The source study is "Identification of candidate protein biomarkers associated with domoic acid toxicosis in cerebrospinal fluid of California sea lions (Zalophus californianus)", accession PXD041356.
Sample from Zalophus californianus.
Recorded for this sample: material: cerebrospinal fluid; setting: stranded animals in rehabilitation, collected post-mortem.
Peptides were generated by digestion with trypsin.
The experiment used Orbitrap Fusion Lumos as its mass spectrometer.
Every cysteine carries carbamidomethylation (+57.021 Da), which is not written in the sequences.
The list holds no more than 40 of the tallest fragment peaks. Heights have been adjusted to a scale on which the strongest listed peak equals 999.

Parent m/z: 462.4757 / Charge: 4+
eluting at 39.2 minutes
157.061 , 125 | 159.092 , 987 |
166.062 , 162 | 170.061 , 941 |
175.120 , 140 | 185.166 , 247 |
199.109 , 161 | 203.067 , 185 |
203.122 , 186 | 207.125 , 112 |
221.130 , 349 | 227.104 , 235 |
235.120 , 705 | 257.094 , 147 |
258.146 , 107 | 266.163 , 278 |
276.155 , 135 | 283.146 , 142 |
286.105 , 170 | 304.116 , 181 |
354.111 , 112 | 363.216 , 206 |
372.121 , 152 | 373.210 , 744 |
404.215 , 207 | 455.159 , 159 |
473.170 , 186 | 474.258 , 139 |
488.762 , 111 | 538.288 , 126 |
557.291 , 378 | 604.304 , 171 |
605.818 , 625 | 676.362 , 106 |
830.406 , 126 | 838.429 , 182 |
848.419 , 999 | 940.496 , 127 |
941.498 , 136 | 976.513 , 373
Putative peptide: WSDTFPHKPNYTPEK
Reliability: 0.99
Other candidates: none close
Elemental formula: C86H119N21O25
Calculated monoisotopic mass: 1845.8686 Da
Precursor mass error: +2.8 ppm
Intensity explained: 65%
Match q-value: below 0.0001
Protein: Plasminogen (PLG, A0A6J2DWR4)
Position in protein: 127-141
Organism: Zalophus californianus
Precursor neutral mass: 1845.874 Da
Residues whose order the peaks leave open: W1-F5, P9-Y11, E14-K15
Fragment ions:
157.061 , 125 <?> | 159.092 , 987 <imm(W)> |
166.062 , 162 <?> | 170.061 , 941 <?> |
175.120 , 140 <?> | 185.166 , 247 <?> |
199.109 , 161 <int(TP)> | 203.067 , 185 <int(SD)> |
203.122 , 186 <?> | 207.125 , 112 <int(PH-CO)> |
221.130 , 349 <?> | 227.104 , 235 <int(PE)> |
235.120 , 705 <int(PH)> | 257.094 , 147 <?> |
258.146 , 107 <y2-H2O> | 266.163 , 278 <int(HK)> |
276.155 , 135 <y2> | 283.146 , 142 <?> |
286.105 , 170 <int(SDT-H2O)> | 304.116 , 181 <int(SDT)> |
354.111 , 112 <?> | 363.216 , 206 <int(PHK)> |
372.121 , 152 <?> | 373.210 , 744 <y3> |
404.215 , 207 <y10^3+> | 455.159 , 159 <?> |
473.170 , 186 <?> | 474.258 , 139 <y4> |
488.762 , 111 <y8^2+> | 538.288 , 126 <?> |
557.291 , 378 <y9^2+> | 604.304 , 171 <?> |
605.818 , 625 <y10^2+> | 676.362 , 106 <?> |
830.406 , 126 <y7-H2O> | 838.429 , 182 <?> |
848.419 , 999 <y7> | 940.496 , 127 <?> |
941.498 , 136 <?> | 976.513 , 373 <y8>